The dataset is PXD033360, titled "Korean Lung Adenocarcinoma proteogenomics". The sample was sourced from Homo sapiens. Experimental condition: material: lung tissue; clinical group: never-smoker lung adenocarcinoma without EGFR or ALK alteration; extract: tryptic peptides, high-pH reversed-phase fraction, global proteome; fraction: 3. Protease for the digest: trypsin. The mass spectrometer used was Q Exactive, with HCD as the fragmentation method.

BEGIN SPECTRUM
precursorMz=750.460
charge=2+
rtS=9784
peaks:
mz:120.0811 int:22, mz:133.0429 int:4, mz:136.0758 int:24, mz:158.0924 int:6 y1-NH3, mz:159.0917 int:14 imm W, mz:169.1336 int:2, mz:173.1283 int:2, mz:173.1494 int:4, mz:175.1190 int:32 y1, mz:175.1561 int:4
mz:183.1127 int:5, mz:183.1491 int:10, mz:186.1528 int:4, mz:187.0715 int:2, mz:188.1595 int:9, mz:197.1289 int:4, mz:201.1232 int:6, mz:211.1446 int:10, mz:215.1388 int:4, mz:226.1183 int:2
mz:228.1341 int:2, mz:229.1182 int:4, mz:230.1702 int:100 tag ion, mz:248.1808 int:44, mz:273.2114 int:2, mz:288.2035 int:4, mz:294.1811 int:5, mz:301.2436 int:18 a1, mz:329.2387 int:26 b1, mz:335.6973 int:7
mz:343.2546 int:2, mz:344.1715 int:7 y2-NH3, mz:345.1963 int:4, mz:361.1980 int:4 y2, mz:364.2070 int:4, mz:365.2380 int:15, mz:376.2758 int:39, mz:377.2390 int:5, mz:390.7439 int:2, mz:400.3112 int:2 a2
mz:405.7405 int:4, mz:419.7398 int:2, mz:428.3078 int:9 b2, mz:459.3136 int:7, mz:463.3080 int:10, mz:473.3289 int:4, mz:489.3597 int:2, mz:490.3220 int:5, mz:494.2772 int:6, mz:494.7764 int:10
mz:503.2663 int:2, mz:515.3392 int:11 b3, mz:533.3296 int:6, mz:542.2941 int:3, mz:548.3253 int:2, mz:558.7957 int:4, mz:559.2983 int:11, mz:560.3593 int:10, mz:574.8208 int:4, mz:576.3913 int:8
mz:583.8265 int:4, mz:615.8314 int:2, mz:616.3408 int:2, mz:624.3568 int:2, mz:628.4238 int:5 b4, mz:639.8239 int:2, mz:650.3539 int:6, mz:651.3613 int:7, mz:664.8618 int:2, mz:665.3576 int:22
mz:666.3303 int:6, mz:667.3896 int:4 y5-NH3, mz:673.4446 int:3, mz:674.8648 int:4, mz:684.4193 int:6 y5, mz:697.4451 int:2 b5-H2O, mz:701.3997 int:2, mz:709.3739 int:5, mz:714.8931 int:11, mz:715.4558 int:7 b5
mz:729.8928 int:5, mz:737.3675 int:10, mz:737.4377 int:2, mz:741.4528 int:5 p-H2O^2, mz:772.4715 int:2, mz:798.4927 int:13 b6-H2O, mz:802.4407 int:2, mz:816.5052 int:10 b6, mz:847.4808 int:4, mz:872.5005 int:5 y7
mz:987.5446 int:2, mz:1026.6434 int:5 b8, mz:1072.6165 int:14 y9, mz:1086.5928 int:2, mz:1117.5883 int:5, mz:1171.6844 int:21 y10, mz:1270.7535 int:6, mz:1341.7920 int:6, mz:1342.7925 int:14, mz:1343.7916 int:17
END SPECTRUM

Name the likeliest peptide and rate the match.
(+229.16)-VVSLSTPIIWR (99%)

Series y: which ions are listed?
y1, y2, y5, y7, y9 and y10.

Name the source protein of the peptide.
Testis-specific Y-encoded-like protein 1 (TSPYL1, Q9H0U9), residues 348 to 358.